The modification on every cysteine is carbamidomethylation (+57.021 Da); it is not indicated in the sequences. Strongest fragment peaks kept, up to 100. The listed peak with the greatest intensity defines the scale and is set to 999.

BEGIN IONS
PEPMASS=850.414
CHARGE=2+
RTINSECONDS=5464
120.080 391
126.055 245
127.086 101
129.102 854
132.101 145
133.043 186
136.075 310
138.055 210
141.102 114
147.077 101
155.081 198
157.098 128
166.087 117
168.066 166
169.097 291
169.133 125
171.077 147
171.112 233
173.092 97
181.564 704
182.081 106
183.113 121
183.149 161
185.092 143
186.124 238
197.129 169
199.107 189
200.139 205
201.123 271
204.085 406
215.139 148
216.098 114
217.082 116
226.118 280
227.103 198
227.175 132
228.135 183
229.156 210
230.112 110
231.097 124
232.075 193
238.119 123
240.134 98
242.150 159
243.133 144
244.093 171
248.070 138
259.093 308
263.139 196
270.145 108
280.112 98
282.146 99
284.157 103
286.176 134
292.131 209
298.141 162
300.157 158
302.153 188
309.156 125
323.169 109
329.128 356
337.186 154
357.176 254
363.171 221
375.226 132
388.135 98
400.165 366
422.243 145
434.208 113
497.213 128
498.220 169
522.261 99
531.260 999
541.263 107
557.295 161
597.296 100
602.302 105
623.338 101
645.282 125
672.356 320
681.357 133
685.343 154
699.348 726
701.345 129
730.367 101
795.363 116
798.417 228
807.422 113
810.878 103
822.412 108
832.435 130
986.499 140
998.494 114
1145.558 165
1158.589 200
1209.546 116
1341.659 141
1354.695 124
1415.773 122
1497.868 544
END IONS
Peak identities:
132.101 y1 +L
363.171 y3 +CA
434.208 y4 +A
531.260 y5 +P
602.302 y6 +A
699.348 y7 +P
798.417 y8 +V
171.112 b2 +GL
300.157 b3 +E
645.282 b6 +EES
282.146 b3-H2O
133.043 Imm-C(cam)
Ranking:
* GLEEESLGSVPAPACAL | firm
Explained intensity: 17%; Backbone bonds with an ion: 10 of 16; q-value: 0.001; Protein match: Ubiquitin carboxyl-terminal hydrolase isozyme L1 (UCHL1, P09936); Taxon: Homo sapiens; Observed mass: 1698.813 Da; Stretches of unproven order: G1-L2, E4-S6, L7-S9, C15-A16

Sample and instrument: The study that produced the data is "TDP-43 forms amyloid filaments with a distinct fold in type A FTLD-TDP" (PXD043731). The sample was taken from Homo sapiens. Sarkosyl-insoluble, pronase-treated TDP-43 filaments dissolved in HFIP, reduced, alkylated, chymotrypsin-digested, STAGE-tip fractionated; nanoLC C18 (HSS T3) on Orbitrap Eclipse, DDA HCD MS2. Proteins were cut into peptides with chymotrypsin. Instrument and fragmentation method: Orbitrap Eclipse, HCD.